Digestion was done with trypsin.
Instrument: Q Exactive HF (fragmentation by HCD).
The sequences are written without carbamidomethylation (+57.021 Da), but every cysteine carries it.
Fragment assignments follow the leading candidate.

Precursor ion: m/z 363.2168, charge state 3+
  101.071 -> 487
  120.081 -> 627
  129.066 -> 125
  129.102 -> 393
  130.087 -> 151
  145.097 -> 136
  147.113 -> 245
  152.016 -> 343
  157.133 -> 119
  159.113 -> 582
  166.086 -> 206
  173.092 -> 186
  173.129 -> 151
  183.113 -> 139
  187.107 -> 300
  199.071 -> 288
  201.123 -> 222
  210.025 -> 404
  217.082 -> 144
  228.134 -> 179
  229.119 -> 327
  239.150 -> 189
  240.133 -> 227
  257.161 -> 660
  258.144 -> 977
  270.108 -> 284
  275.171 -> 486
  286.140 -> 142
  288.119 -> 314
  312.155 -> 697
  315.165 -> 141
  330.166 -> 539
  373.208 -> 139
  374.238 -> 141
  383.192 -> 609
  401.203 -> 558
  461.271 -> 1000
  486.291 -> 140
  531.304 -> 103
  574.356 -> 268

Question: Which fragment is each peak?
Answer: 147.113 -> y1, 275.171 -> y2, 374.238 -> y3, 461.271 -> y4, 574.356 -> y5, 229.119 -> b2, 330.166 -> b3, 401.203 -> b4, 129.102 -> y1-18, 130.087 -> y1-17, 257.161 -> y2-18, 258.144 -> y2-17, 312.155 -> b3-18, 383.192 -> b4-18, 201.123 -> a2, 373.208 -> a4, 145.097 -> int. TA-28, 159.113 -> int. SV-28, 173.092 -> int. TA, 187.107 -> int. SV, 199.071 -> int. DT-18, 217.082 -> int. DT, 228.134 -> int. VQ, 270.108 -> int. DTA-18, 288.119 -> int. DTA, 315.165 -> int. SVQ, 101.071 -> imm. Q

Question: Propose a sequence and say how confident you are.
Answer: LDTAIISVQK, probability 99%

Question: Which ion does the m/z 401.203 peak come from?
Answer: m/z 401.203 is identified as b4, representing the first 4 residues (LDTA), charge 1+.